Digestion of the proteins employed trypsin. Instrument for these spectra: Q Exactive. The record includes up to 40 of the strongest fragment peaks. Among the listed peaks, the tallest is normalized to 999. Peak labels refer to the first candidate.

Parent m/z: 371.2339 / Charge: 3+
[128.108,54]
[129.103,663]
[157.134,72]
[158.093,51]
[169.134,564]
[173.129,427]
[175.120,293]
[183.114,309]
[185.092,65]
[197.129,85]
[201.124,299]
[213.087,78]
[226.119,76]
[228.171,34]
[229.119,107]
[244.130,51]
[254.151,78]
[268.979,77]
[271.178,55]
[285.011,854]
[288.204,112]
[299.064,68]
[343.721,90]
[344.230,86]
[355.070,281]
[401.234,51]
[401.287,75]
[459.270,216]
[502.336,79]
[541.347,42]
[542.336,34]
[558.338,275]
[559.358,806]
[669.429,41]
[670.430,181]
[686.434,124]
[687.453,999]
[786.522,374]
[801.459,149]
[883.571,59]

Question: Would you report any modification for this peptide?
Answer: Modifications to report: none.

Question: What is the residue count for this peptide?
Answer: Its length is 10 residues.

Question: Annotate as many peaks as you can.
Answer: 175.120 (y1), 288.204 (y2), 401.287 (y3), 502.336 (y4), 559.358 (y5), 687.453 (y6), 344.230 (y6^2), 786.522 (y7), 883.571 (y8), 229.119 (b2), 158.093 (y1-NH3), 271.178 (y2-NH3), 541.347 (y5-H2O), 542.336 (y5-NH3), 670.430 (y6-NH3), 201.124 (a2), 169.134 (internal-PV-CO), 185.092 (internal-DP-CO), 197.129 (internal-PV), 213.087 (internal-DP), 228.171 (internal-VK)

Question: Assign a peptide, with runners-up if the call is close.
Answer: LDPVKGTLIR
Confidence in the match: secure
Further peaks fit a co-eluting peptide: SIIDKVNAVR, charge 3, m/z 372.23; its peaks: 459.270 (y4), 558.338 (y5), 686.434 (y6), 801.459 (y7)